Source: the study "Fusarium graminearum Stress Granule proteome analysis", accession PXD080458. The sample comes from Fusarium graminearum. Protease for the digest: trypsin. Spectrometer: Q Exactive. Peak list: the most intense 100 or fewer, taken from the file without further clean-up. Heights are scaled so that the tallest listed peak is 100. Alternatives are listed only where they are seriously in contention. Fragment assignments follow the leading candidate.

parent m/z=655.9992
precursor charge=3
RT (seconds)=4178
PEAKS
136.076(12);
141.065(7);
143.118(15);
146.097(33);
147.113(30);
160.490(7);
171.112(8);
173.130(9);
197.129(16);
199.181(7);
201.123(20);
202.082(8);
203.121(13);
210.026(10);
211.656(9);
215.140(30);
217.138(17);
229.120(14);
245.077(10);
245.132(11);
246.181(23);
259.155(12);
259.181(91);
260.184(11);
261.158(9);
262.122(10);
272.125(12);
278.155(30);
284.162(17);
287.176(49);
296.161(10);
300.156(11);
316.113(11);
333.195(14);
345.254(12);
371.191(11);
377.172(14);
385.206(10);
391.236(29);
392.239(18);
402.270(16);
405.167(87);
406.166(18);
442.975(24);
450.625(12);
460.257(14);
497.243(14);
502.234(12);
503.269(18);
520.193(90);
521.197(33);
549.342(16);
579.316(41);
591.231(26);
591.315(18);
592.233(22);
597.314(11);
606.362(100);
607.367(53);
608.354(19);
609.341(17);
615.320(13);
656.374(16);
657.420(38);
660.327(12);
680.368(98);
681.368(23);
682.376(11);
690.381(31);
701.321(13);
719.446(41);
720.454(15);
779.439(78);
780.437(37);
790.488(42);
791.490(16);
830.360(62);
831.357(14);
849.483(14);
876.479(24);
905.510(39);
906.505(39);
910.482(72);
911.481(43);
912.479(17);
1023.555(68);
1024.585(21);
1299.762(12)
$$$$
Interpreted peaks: y1 (147.113), y2 (278.155), y3 (391.236), y5 (579.316), y6 (680.368), y7 (779.439), y8 (910.482), y9 (1023.555), b8 (830.360), y9-H2O(2+) (503.269), b3-H2O (296.161), b5-H2O (497.243), a2 (215.140), int(AED) (316.113), y6 M+1 (681.368), y6 M+2 (682.376), y7 M+1 (780.437), b8 M+1 (831.357), y8 M+1 (911.481), y8 M+2 (912.479)
Proposed sequence: ELANSAEDIIMVTSTIMK (confidence 0.99)
PTMs: none
Molecular formula: C83H144N20O30S2
Explained intensity: 33%
Backbone bonds with an ion: 9 of 17
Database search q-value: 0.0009
Precursor neutral mass: 1964.976 Da